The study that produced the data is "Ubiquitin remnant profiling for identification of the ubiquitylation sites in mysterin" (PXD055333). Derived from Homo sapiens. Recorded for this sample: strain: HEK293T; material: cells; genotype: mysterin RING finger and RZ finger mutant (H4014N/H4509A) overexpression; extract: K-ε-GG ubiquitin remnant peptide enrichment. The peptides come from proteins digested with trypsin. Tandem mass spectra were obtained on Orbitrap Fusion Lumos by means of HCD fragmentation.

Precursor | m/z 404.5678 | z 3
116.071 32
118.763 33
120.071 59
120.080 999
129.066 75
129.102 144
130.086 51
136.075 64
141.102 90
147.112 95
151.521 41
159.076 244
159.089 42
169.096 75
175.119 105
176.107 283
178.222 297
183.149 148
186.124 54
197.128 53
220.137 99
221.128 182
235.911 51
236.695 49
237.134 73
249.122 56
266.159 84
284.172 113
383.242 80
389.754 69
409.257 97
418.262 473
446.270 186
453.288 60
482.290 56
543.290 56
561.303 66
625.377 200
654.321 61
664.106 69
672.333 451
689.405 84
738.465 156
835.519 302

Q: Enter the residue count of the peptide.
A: Residue count: 10.

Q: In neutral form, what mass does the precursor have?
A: In daltons, 1210.682, from (m/z − 1.00728) × 3.

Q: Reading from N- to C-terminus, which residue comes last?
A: That is lysine (K).

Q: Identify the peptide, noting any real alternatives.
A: FTGAPLK[GG]VHK
Certainty: 0.99

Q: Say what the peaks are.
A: 120.080 (Imm-F) | 418.262 (y6(2+)) | 835.519 (y6) | 159.076 (internal TG) | 625.377 (y4) | 221.128 (a2) | 738.465 (y5) | 129.102 (y1-H2O) | 284.172 (y2) | 147.112 (y1) | 141.102 (internal AP-CO) | 383.242 (y3) | 169.096 (internal AP) | 129.066 (internal GA) | 237.134 (internal VH) | 249.122 (b2) | 482.290 (y8(2+)) | 130.086 (y1-NH3)

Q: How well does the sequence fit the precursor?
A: The error is -0.6 ppm, given a calculated m/z of 404.5680.